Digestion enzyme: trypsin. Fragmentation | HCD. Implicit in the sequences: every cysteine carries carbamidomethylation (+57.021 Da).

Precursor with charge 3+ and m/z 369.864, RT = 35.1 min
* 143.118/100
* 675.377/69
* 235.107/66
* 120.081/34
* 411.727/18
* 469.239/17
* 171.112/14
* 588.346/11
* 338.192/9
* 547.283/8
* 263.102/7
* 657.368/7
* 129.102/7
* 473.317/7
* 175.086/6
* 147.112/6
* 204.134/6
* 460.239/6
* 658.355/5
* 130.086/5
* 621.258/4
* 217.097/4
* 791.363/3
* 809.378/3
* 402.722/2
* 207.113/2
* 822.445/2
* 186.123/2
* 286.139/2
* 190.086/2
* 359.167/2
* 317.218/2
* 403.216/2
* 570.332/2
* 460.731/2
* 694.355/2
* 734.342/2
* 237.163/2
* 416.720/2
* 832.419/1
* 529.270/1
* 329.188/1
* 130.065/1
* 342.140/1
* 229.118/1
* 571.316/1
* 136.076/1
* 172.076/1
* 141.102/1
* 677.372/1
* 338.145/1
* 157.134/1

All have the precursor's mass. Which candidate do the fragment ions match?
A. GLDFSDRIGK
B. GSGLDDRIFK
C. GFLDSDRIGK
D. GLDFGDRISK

Option A.

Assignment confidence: 99%
Assignments: 120.08 -> imm. F; 129.10 -> y1-H2O; 130.09 -> y1-NH3; 143.12 -> a2; 147.11 -> y1; 171.11 -> b2; 186.12 -> y2-H2O; 204.13 -> y2; 207.11 -> internal FS-CO; 217.10 -> internal FS-H2O; 229.12 -> internal LD; 235.11 -> internal FS; 237.16 -> y4++; 263.10 -> internal DF; 286.14 -> b3; 317.22 -> y3; 329.19 -> y6-H2O++; 338.19 -> y6++; 359.17 -> internal SDR; 402.72 -> y7-H2O++; 403.22 -> y7-NH3++; 411.73 -> y7++; 469.24 -> y8++; 473.32 -> y4; 570.33 -> y5-H2O; 571.32 -> y5-NH3; 588.35 -> y5; 657.37 -> y6-H2O; 658.36 -> y6-NH3; 675.38 -> y6; 791.36 -> b7; 822.45 -> y7